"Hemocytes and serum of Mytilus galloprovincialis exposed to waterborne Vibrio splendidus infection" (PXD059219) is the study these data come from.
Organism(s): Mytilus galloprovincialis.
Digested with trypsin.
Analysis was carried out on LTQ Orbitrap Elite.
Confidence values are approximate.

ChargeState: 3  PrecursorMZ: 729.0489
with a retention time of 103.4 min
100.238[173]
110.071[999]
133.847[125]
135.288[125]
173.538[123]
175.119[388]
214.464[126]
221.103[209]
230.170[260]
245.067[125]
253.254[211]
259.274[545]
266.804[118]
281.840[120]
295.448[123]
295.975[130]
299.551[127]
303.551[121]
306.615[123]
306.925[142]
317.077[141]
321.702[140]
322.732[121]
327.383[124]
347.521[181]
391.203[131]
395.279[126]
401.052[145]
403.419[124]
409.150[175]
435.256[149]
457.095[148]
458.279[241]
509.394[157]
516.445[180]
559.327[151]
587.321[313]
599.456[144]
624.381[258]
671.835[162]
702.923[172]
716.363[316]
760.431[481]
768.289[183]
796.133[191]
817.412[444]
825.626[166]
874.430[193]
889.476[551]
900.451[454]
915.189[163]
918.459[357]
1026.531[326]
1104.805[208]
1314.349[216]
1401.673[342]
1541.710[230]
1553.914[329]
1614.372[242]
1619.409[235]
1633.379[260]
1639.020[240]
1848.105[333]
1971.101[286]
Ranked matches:
* [TMT6plex]-DLEETTLQHEAQVSSLR (prob. 0.99)
Modified residues: a TMT 6/10/11-plex tag on the N-terminus
Theoretical neutral mass: 2184.1225 Da
Backbone bonds with an ion: 9 of 16
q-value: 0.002
Residues whose order the peaks leave open: D1-L2, L7-Q8, A11-L16
Labelled peaks:
100.238[173] = ?
110.071[999] = Imm-H
133.847[125] = ?
135.288[125] = ?
173.538[123] = ?
175.119[388] = y(1)
214.464[126] = ?
221.103[209] = ?
230.170[260] = cleaved tag
245.067[125] = ?
253.254[211] = ?
259.274[545] = ?
266.804[118] = ?
281.840[120] = ?
295.448[123] = ?
295.975[130] = ?
299.551[127] = ?
303.551[121] = ?
306.615[123] = ?
306.925[142] = ?
317.077[141] = ?
321.702[140] = ?
322.732[121] = ?
327.383[124] = ?
347.521[181] = ?
391.203[131] = ?
395.279[126] = ?
401.052[145] = ?
403.419[124] = ?
409.150[175] = ?
435.256[149] = ?
457.095[148] = ?
458.279[241] = b(2)
509.394[157] = ?
516.445[180] = ?
559.327[151] = a(3)
587.321[313] = b(3)
599.456[144] = ?
624.381[258] = ?
671.835[162] = ?
702.923[172] = ?
716.363[316] = b(4)
760.431[481] = y(7)
768.289[183] = ?
796.133[191] = ?
817.412[444] = b(5)
825.626[166] = ?
874.430[193] = ?
889.476[551] = y(8)
900.451[454] = b(6)-18
915.189[163] = ?
918.459[357] = b(6)
1026.531[326] = y(9)
1104.805[208] = ?
1314.349[216] = ?
1401.673[342] = ?
1541.710[230] = ?
1553.914[329] = ?
1614.372[242] = ?
1619.409[235] = ?
1633.379[260] = ?
1639.020[240] = ?
1848.105[333] = ?
1971.101[286] = ?